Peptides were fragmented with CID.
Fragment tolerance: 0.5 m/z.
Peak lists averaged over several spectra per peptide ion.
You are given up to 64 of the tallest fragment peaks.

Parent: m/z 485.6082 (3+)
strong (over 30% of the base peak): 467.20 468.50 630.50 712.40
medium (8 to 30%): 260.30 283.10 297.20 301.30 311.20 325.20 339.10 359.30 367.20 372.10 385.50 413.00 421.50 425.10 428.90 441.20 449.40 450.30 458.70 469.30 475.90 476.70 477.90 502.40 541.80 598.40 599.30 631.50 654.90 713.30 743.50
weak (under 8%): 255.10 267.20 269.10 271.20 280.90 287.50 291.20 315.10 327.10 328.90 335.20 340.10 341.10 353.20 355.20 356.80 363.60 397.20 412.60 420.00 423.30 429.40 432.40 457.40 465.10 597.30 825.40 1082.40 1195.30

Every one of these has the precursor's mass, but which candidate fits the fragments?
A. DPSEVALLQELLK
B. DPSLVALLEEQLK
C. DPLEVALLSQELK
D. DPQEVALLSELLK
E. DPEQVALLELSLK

DPSEVALLQELLK, choice A. Count the b and y ions that match: 12 for A, 3 for B, 3 for C, 5 for D and 2 for E.

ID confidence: confident, 99%
Explained peaks:
260.30: y2
291.20: b6-H2O++
356.80: b7++
372.10: y6++
420.00: y7-H2O++
428.90: y7++
468.50: b9-H2O++
502.40: y4
541.80: b10++
598.40: b11++
630.50: y5
631.50: y5 iso1
654.90: b12++
712.40: b7
713.30: b7 iso1
743.50: y6
825.40: b8